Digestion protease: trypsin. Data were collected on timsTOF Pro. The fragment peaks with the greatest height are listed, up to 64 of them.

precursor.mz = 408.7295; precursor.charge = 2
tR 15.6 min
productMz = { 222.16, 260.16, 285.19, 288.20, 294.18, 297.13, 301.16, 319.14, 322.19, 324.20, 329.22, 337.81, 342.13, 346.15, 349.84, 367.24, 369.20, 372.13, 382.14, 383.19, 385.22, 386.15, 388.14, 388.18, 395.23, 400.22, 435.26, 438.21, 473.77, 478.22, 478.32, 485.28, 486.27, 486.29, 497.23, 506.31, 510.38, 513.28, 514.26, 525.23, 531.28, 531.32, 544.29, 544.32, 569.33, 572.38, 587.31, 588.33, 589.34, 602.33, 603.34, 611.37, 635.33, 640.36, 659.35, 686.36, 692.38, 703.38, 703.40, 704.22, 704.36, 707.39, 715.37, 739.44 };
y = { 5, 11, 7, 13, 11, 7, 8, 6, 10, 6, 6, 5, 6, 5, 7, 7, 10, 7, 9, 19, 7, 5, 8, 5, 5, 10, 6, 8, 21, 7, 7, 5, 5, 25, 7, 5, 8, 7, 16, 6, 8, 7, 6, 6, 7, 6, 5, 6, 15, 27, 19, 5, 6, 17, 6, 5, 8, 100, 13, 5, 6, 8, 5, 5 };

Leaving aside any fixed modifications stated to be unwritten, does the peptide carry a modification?
No, none to report.

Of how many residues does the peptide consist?
7 residues long.

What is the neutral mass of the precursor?
By the relation M = (m/z − 1.00728) × 2, M is 815.444 Da.

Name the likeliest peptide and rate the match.
1. ITANELR - 0.90

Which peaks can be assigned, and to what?
y2 at 288.20; b4-NH3 at 383.19; b4 at 400.22; y4-H2O at 513.28; y4-NH3 at 514.26; y4 at 531.28; y5 at 602.33; y6 at 703.38

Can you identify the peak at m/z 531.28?
The ion y4 accounts for m/z 531.28: the last 4 residues (NELR), charge 1+.